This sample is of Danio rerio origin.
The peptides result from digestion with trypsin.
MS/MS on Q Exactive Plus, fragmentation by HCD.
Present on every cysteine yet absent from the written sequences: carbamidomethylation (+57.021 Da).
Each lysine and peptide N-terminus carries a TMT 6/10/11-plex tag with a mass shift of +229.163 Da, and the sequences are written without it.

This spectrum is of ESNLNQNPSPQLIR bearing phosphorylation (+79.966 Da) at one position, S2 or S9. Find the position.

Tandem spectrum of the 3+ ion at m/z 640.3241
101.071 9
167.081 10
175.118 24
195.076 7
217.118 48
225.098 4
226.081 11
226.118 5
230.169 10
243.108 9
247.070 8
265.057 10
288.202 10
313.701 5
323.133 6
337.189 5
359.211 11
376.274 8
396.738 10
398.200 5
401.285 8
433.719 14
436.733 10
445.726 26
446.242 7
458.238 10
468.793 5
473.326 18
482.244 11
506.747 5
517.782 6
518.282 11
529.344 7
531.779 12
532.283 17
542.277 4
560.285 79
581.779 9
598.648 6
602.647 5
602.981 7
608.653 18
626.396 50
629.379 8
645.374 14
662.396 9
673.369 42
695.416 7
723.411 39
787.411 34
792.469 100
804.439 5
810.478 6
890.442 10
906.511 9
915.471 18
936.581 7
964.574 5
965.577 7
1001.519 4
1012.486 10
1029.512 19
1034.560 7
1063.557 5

Looking at b(3) at 560.285, b(4) at 673.369 and b(5) at 787.411, the match is with S9, not with S2. The peptide is ESNLNQNPS[+79.9663]PQLIR, with the modification on S9.

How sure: 99%
Matched peaks: 175.118 (y(1)), 288.202 (y(2)), 401.285 (y(3)), 529.344 (y(4)), 626.396 (y(5)), 313.701 (y(5) 2+), 890.442 (y(7)), 445.726 (y(7) 2+), 359.211 (b(1)), 446.242 (b(2)), 560.285 (b(3)), 673.369 (b(4)), 787.411 (b(5)), 915.471 (b(6)), 1029.512 (b(7)), 695.416 (y(6)-H3PO4), 792.469 (y(7)-H3PO4), 396.738 (y(7)-H3PO4 2+), 906.511 (y(8)-H3PO4), 1034.560 (y(9)-H3PO4), 542.277 (b(3)-H2O), 1012.486 (b(7)-NH3), 645.374 (a(4)), 1001.519 (a(7)), 226.118 (internal-PQ), 243.108 (internal-NQ), 265.057 (internal-PS[+79.9663]), 101.071 (Imm-Q), 230.169 (intact tag)